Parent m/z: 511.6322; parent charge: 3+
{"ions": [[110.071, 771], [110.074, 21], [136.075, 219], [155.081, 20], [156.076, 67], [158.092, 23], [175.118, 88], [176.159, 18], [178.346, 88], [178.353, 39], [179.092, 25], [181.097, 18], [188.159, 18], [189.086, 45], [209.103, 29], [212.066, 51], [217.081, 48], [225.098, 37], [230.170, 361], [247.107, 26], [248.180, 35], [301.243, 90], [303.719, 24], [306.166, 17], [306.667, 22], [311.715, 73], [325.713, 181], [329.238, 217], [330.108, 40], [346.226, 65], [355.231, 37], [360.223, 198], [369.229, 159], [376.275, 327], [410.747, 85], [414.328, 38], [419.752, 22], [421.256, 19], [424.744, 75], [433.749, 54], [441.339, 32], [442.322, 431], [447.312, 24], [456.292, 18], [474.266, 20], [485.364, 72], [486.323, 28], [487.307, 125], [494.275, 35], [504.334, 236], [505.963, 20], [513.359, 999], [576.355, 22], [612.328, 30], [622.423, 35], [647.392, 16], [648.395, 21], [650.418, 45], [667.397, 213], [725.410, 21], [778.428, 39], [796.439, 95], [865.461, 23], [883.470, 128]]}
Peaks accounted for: {"H immonium": 110.071, "Y immonium": 136.075, "int SE-CO": 189.086, "int AH": 209.103, "int SE": 217.081, "int HS": 225.098, "whole tag": 230.170, "a(1)+": 301.243, "b(4)++": 325.713, "b(1)+": 329.238, "b(5)-H2O++": 360.223, "b(5)++": 369.229, "y(1)+": 376.275, "a(2)+": 414.328, "b(6)-H2O++": 424.744, "b(6)++": 433.749, "b(2)+": 442.322, "a(3)+": 485.364, "y(2)-H2O+": 486.323, "y(2)-NH3+": 487.307, "y(2)+": 504.334, "b(3)+": 513.359, "a(4)+": 622.423, "b(4)+": 650.418, "y(3)+": 667.397, "y(4)-H2O+": 778.428, "y(4)+": 796.439, "y(5)-H2O+": 865.461, "y(5)+": 883.470}
Likeliest peptide: [+229.1629]-VIAHSEYQK[+229.1629], probability 99%
Mods: a TMT 6/10/11-plex tag on the N-terminus and a TMT 6/10/11-plex tag on K9 | Chemical formula: C64[13C]8H115N15[15N]2O19 | Calculated monoisotopic mass: 1531.8764 Da | Mass error: -1.1 ppm | Matched intensity: 82% | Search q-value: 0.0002 | Protein: 5-formyltetrahydrofolate cyclo-ligase (MTHFS, P49914) | Taxon: Homo sapiens | Precursor neutral mass: 1531.875 Da | Order taken from the database: none

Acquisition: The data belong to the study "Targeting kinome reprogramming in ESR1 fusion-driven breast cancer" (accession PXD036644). Species in the dataset: Homo sapiens and Mus musculus. The study profiles proteome, phosphoproteome and enriched kinome of estrogen receptor-positive breast cancer patient-derived xenograft tumors, including ESR1 fusion-driven models, to find kinase reprogramming that could be targeted. Tumors were compared in multiplexed TMT experiments with deep fractionation and by targeted kinobead assays. Sample details: material: patient-derived xenograft tumor; clinical group: ER-positive breast cancer; fraction: 05. The protease here was trypsin. Instrument and fragmentation method: LTQ Orbitrap, HCD.